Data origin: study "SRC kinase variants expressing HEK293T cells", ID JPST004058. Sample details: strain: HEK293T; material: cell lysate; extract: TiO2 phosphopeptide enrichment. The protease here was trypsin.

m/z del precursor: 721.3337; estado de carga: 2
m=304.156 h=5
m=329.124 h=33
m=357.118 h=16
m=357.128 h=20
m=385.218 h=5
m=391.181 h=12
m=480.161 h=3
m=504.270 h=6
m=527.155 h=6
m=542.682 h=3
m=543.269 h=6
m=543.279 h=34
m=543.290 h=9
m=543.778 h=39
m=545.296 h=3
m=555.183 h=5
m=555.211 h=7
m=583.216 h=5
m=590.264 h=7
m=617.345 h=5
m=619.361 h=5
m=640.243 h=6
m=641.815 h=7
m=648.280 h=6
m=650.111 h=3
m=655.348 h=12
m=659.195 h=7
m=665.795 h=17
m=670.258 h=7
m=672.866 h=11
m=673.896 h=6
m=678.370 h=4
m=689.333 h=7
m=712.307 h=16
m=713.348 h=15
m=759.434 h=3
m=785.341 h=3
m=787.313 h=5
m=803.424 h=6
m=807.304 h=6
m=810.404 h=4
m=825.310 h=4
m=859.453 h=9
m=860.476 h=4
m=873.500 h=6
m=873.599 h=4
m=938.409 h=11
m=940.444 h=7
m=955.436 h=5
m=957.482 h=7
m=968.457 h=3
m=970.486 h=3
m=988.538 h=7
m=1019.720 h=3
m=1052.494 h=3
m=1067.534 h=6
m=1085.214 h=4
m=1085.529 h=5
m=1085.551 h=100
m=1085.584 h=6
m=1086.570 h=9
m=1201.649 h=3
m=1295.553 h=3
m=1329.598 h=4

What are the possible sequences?
LY(+79.97)PEGGQLLDEK
Match probability: 99%

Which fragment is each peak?
329.124 [a2], 357.118 [b2], 391.181 [y3], 504.270 [y4], 527.155 [internal Y(+79.97)PEG], 543.279 [y10^2+], 543.778 [y10^2+ isotope], 583.216 [b4], 617.345 [y5], 640.243 [b5], 807.304 [b7-18], 825.310 [b7], 859.453 [y8], 938.409 [b8], 970.486 [y9-18], 1067.534 [y10-18], 1085.551 [y10], 1295.553 [b11]

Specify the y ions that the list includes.
y3, y4, y5, y8 and y10.

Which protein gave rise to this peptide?
Sestrin-2 (SESN2, P58004), residues 355 to 366.

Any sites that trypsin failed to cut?
No.

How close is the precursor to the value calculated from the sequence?
The calculated m/z comes out at 721.3342, for an error of -0.6 ppm.